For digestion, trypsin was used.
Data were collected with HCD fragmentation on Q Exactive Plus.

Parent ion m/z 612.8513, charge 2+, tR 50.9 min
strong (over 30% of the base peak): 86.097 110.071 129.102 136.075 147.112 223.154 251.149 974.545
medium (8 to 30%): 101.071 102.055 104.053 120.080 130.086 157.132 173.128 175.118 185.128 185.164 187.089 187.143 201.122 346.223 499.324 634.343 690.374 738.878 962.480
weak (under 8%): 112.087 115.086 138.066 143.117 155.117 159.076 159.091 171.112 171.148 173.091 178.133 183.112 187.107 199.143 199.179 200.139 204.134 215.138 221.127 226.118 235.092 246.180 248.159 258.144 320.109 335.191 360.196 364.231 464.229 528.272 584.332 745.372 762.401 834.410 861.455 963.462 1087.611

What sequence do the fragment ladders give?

Precursor m/z = 612.8513, charge = 2+, neutral mass = 1223.688 Da.

Series: y; read from: C-terminus; start: water plus a proton (19.018):
y1 147.112: +128.094 = K
y2 248.159: +101.047 = T
y3 335.191: +87.032 = S
y4 464.229: +129.038 = a gap consistent with E
y6 634.343: +170.114 = possibly A + V, or G + L/I (order not shown)
y7 762.401: +128.058 = Q
y8 861.455: +99.054 = V
y9 974.545: +113.090 = L/I
Interval from the last y ion to the full peptide (MH+): 250.15 = possibly H + L/I (order not shown)

b ions, from the N-terminus, starting at a proton (1.007):
b2 251.149: +250.142 = possibly H + L/I (order not shown)
b3 364.231: +113.082 = L/I

Partial sequence: [250.142]LVQ[170.114][129.038]STK. L is written for L/I.

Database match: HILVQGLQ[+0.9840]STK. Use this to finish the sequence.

HI accounts for the 250.142 gap (calc. 250.143).
GL accounts for the 170.114 gap (calc. 170.106).
Q[+0.9840] accounts for the 129.038 gap (calc. 129.043).
The whole peptide comes to 1223.687 Da, against 1223.688 measured.

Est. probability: 98%
Labelled peaks: 86.10 -> imm L/I, 101.07 -> imm Q, 110.07 -> imm H, 129.10 -> y1-H2O, 130.09 -> y1-NH3, 143.12 -> int. GL-CO, 147.11 -> y1, 171.11 -> int. GL, 223.15 -> a2, 248.16 -> y2, 251.15 -> b2, 335.19 -> y3, 346.22 -> b3-H2O, 364.23 -> b3, 464.23 -> y4, 634.34 -> y6, 745.37 -> y7-NH3, 762.40 -> y7, 861.46 -> y8, 974.55 -> y9